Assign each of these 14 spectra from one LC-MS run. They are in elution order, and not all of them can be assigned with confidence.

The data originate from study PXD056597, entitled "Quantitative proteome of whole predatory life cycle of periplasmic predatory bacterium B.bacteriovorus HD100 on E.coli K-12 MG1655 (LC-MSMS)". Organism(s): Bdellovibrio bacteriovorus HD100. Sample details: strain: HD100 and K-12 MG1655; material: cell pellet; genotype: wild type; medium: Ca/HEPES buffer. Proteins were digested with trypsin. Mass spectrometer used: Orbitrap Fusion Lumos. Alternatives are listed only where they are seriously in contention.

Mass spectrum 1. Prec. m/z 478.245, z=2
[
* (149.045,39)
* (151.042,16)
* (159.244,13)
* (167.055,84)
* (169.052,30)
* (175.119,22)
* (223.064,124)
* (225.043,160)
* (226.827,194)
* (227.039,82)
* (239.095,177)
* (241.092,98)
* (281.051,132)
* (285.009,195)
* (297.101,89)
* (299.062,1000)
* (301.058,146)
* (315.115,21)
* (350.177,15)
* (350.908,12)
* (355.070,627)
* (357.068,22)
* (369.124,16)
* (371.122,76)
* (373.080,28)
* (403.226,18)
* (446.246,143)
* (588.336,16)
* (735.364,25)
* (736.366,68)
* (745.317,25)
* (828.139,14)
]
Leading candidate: not identified

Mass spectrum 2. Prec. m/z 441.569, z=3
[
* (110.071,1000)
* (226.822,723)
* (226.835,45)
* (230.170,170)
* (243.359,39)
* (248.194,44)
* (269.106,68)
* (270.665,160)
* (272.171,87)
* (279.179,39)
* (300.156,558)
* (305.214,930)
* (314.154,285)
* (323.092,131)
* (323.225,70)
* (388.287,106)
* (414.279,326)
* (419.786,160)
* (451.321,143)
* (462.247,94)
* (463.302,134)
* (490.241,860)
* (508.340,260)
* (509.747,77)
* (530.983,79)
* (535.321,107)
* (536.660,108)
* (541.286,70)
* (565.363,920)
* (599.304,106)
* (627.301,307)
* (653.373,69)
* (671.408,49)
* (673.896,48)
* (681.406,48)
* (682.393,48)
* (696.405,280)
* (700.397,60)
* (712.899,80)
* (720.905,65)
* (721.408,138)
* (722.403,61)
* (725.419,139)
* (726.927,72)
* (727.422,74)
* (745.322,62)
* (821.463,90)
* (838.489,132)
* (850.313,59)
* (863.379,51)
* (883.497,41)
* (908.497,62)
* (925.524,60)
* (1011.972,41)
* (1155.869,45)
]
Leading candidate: no confident match

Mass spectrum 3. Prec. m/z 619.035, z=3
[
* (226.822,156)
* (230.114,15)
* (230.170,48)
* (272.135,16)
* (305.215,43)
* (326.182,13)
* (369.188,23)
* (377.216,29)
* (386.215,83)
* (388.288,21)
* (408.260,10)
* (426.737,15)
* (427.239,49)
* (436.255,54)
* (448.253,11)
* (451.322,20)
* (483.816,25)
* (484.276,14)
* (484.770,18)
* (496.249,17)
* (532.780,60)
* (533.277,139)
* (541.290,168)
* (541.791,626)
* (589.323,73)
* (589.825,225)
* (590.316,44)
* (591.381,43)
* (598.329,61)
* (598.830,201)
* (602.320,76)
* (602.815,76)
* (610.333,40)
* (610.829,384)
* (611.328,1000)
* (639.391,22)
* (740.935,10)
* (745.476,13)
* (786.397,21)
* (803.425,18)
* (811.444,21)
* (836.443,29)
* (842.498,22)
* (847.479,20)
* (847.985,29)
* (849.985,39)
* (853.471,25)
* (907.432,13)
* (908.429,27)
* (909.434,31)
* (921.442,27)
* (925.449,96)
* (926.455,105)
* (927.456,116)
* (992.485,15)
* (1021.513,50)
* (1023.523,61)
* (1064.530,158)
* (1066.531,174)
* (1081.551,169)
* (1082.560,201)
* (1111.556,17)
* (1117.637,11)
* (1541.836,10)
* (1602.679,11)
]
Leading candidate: none found

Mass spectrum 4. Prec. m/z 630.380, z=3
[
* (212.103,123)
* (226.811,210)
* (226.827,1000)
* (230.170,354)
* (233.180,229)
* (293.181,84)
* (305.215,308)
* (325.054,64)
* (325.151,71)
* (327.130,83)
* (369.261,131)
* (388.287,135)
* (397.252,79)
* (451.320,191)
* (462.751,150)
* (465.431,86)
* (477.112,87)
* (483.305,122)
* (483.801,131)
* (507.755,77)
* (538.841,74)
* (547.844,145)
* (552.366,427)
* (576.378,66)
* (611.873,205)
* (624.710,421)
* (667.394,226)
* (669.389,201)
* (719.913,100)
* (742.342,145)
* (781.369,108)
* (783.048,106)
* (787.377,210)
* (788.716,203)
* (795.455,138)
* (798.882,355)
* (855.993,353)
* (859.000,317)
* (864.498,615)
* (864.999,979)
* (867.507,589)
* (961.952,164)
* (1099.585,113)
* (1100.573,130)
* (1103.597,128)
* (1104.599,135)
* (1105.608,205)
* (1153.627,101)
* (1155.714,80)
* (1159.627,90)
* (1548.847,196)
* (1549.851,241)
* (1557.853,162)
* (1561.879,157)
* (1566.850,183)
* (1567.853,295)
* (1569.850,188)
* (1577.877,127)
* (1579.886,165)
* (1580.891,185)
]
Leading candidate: unidentified

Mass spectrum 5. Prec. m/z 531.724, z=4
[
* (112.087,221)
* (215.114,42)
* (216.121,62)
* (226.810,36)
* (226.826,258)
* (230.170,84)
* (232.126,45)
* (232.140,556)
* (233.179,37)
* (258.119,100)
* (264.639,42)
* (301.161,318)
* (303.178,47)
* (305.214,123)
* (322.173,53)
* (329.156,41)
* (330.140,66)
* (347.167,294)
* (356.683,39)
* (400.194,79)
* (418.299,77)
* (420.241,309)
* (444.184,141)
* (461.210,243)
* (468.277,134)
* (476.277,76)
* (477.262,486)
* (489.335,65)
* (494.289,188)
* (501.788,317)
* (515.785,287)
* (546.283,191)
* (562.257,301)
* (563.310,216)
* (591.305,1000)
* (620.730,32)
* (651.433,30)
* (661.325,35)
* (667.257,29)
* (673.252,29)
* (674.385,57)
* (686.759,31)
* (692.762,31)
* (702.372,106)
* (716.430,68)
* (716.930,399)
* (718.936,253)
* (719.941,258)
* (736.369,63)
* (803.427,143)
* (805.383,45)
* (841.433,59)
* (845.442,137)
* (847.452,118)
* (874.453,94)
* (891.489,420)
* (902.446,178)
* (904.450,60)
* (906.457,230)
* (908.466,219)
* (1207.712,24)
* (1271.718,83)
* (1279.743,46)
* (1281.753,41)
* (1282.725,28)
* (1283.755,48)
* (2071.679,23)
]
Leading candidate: no confident match

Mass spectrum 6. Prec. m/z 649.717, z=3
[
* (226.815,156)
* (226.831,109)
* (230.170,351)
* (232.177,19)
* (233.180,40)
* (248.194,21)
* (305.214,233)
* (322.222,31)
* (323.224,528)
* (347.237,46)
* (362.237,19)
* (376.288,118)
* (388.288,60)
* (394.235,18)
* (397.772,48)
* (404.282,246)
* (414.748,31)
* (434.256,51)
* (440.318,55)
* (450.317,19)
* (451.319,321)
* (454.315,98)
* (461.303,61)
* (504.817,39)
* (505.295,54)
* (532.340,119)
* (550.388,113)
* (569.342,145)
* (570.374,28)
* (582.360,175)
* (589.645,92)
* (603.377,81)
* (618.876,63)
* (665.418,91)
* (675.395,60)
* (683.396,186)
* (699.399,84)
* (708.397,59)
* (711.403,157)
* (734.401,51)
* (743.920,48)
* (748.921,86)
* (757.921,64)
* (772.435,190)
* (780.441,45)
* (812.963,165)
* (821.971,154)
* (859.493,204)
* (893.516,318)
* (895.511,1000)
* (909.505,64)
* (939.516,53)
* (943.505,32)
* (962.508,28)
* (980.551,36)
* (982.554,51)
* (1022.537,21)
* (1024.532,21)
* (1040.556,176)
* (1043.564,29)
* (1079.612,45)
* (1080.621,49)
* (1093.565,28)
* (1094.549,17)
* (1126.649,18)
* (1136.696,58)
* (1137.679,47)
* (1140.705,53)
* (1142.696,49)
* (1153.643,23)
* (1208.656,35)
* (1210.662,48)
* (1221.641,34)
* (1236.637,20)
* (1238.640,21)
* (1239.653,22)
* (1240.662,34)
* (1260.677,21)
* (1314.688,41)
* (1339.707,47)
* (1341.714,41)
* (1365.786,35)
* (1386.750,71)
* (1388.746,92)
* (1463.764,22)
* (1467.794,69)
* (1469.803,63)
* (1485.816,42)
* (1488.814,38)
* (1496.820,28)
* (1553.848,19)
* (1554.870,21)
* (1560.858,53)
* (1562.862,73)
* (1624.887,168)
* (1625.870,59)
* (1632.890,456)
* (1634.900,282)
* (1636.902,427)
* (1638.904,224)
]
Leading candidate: [TMTpro]-EK[TMTpro]ELQEMK[TMTpro]
Certainty: less likely
Ion assignments: 451.32 [y1] | 582.36 [y2] | 711.40 [y3] | 434.26 [b1] | 618.88 [b5^2] | 1365.79 [b6] | 683.40 [b6^2] | 1496.82 [b7] | 748.92 [b7^2] | 305.21 [cleaved tag]

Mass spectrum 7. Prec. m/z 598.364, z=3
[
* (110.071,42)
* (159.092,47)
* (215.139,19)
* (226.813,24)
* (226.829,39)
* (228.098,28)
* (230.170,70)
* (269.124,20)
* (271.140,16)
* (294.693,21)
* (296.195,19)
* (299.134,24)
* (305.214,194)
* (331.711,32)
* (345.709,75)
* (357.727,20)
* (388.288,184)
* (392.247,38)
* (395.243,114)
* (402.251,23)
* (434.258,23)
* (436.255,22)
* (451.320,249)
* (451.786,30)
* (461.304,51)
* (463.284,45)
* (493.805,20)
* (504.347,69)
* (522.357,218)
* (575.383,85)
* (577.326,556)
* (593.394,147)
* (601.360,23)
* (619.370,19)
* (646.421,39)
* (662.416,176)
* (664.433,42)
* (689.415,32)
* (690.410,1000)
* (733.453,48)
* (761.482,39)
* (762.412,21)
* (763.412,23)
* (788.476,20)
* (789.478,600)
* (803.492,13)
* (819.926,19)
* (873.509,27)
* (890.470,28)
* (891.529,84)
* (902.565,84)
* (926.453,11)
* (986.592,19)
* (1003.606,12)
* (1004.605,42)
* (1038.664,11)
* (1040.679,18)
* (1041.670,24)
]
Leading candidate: none found

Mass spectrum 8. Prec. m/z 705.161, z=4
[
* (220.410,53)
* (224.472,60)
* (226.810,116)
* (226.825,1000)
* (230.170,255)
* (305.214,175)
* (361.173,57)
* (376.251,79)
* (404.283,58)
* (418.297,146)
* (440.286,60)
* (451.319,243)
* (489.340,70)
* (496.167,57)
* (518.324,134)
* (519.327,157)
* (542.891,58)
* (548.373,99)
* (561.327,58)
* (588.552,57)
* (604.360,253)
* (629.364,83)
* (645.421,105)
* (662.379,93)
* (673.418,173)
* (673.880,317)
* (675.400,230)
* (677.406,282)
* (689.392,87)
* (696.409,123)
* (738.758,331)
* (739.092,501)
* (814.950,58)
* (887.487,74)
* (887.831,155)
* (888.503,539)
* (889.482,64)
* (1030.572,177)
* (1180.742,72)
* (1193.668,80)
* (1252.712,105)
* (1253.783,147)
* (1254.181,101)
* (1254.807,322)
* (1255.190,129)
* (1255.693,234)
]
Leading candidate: unknown

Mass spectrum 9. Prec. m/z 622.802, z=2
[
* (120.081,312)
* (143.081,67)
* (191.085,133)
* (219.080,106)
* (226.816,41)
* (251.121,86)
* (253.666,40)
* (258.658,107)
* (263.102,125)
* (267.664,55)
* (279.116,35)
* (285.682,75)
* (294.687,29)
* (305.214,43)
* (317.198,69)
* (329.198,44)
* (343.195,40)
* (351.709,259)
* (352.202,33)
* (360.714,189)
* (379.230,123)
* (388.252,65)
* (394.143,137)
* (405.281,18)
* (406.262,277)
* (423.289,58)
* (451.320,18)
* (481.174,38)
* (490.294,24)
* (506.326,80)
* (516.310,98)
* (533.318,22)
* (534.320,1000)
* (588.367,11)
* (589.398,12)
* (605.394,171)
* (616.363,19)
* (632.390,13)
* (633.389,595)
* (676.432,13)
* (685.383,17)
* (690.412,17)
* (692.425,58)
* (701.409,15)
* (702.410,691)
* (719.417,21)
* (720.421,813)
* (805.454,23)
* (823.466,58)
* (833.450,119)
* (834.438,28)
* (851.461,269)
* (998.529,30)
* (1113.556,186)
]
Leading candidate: no confident match

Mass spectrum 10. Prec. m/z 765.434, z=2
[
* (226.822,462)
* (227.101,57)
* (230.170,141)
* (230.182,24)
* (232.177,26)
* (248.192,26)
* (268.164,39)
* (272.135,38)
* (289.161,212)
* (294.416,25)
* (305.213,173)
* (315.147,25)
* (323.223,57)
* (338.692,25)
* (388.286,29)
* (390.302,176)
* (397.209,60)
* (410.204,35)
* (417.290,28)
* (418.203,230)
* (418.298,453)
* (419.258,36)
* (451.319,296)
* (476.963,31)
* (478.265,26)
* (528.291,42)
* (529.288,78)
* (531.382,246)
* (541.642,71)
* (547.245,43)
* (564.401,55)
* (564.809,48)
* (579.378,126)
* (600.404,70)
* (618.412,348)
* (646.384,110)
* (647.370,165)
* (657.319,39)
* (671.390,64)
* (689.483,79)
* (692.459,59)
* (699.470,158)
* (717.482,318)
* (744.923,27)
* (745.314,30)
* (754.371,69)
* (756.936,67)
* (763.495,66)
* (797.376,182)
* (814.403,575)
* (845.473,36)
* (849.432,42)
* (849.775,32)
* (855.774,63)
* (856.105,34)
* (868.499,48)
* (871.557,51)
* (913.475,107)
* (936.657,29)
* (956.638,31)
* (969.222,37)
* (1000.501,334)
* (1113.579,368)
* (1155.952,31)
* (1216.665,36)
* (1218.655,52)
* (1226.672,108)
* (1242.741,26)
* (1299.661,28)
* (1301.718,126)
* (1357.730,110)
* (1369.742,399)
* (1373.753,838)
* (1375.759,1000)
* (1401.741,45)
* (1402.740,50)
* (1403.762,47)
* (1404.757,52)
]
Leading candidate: no confident match

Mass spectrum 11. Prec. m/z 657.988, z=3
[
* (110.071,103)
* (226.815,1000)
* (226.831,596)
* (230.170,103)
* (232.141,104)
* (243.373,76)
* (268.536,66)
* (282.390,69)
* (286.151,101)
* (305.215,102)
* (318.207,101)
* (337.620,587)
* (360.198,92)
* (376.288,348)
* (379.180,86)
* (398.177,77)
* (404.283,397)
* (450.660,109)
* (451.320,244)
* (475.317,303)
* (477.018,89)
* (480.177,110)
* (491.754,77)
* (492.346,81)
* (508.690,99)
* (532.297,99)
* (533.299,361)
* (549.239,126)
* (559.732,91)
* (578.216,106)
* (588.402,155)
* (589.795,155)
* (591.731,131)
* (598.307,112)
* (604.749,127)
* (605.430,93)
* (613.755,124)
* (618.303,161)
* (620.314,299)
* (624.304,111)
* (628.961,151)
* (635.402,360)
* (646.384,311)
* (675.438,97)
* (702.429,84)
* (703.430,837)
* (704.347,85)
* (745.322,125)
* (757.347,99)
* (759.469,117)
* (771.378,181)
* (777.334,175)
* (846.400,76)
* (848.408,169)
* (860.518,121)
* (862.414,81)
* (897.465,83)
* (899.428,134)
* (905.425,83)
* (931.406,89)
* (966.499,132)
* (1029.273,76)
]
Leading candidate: no peptide assigned

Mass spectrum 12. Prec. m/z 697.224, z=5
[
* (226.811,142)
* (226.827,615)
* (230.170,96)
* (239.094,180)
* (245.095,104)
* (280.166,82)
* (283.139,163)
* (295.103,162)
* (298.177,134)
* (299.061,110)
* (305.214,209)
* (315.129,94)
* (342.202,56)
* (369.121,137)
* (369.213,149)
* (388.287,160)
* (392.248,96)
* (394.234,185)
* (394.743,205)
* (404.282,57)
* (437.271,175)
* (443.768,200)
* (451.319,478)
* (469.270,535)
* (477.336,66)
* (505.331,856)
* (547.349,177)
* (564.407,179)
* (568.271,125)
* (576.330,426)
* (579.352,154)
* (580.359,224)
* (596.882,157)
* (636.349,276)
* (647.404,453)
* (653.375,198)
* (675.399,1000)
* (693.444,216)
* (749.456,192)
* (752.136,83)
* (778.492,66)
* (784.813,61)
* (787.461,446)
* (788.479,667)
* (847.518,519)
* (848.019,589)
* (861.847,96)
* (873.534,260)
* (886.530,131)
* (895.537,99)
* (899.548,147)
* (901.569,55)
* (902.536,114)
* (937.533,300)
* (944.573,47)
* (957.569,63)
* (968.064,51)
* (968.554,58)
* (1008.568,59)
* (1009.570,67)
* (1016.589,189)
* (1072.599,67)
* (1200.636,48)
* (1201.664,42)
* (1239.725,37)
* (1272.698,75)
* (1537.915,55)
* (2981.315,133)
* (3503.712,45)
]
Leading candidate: unidentified

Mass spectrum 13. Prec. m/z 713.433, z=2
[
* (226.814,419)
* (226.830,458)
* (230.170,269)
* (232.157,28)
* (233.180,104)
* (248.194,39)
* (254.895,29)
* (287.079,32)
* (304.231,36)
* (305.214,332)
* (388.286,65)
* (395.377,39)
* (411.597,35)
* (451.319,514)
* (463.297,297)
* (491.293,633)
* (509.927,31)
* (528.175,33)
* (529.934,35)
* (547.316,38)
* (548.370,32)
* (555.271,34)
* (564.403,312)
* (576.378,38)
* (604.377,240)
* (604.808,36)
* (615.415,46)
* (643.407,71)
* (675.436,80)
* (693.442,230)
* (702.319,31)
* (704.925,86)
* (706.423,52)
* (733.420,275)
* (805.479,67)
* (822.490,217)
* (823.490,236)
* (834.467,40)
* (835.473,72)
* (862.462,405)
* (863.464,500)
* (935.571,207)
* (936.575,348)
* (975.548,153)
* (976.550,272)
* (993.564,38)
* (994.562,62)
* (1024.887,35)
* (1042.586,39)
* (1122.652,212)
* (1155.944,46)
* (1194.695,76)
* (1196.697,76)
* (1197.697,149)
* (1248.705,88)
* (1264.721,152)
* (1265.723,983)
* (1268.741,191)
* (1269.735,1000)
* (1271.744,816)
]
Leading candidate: not identified

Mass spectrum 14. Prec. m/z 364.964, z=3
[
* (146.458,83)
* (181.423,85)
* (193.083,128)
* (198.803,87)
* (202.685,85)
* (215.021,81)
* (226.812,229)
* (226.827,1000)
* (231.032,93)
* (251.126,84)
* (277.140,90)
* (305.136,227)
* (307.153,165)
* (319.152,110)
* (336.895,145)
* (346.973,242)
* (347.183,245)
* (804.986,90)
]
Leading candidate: no reliable match